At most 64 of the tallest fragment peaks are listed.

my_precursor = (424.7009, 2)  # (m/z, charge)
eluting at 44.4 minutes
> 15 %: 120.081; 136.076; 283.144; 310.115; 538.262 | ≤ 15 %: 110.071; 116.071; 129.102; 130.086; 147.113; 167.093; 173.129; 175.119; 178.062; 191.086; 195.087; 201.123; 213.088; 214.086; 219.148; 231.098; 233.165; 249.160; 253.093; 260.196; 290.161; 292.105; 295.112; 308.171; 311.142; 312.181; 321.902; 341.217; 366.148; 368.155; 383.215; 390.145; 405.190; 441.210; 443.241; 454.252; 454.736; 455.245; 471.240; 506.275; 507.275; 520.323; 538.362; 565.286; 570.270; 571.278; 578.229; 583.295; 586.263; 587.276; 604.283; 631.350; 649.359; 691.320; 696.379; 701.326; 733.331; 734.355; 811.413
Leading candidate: FYIGHDP - 0.90
Molecular formula: C41H53N9O11; Calculated monoisotopic mass: 847.3865 Da; Precursor mass error: +0.9 ppm; Matched intensity: 71%; Measured neutral mass: 847.387 Da; Stretches of unproven order: I3-G4
Annotated peaks: [(120.08, "imm(F)"), (283.14, "a2"), (136.08, "imm(Y)"), (538.26, "y5"), (310.12, "internal-GHD"), (308.17, "internal-IGH"), (253.09, "internal-HD"), (110.07, "imm(H)"), (195.09, "internal-GH"), (701.33, "y6"), (311.14, "b2"), (368.16, "y3"), (116.07, "y1"), (231.10, "y2"), (213.09, "y2-H2O"), (167.09, "internal-GH-CO"), (733.33, "b6")]

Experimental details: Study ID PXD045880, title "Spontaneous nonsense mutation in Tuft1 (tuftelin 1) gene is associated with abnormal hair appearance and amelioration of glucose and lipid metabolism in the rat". The sample is from Rattus norvegicus. Experimental condition: strain: BXH6 recombinant inbred; material: liver; genotype: Tuft1 nonsense mutant. Protease for the digest: trypsin. The instrument was Orbitrap Exploris 480, and the fragmentation method was HCD.